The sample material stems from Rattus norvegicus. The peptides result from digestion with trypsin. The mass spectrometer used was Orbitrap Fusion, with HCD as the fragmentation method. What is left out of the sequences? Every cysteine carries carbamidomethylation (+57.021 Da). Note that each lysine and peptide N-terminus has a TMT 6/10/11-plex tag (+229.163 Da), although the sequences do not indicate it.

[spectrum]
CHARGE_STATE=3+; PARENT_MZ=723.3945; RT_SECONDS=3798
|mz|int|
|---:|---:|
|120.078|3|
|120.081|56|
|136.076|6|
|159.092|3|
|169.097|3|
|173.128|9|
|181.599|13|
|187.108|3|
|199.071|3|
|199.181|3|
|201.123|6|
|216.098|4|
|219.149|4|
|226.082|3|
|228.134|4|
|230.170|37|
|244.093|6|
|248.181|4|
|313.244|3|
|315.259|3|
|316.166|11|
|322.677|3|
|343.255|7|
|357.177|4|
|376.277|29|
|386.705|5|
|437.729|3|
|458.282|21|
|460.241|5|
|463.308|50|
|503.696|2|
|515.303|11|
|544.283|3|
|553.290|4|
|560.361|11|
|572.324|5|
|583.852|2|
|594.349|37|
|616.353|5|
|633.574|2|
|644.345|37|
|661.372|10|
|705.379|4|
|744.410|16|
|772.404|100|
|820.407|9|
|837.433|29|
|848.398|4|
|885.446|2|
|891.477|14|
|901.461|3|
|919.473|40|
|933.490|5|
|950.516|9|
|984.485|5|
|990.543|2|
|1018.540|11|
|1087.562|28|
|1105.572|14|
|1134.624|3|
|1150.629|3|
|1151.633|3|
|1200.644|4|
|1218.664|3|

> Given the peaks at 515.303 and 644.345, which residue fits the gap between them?
The distance between the peaks is 129.042, which fits the residue mass of glutamate (E), 129.043.

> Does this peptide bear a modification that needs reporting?
Negative.

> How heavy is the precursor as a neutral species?
2167.162 Da, the result of (m/z minus 1.00728) times 3.

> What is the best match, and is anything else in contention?
LDGEQFVSLLNEMSK (prob. 0.99)

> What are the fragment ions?
376.277 (y1), 463.308 (y2), 594.349 (y3), 837.433 (y5), 950.516 (y6), 1150.629 (y8), 343.255 (b1), 458.282 (b2), 515.303 (b3), 644.345 (b4), 772.404 (b5), 919.473 (b6), 1018.540 (b7), 1105.572 (b8), 1218.664 (b9), 705.379 (y4-H2O), 820.407 (y5-NH3), 933.490 (y6-NH3), 616.353 (y9-H2O++), 901.461 (b6-H2O), 1087.562 (b8-H2O), 1200.644 (b9-H2O), 315.259 (a1), 744.410 (a5), 891.477 (a6), 990.543 (a7), 169.097 (int VS-H2O), 173.128 (int SL-CO), 187.108 (int VS), 201.123 (int SL), 216.098 (int NE-CO), 226.082 (int NE-H2O), 228.134 (int LN), 244.093 (int NE), 357.177 (int LNE), 120.081 (imm(F)), 230.170 (cleaved tag), 1151.633 (y8 13C)

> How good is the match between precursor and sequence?
Theory gives m/z 723.3940; the error is then +0.7 ppm.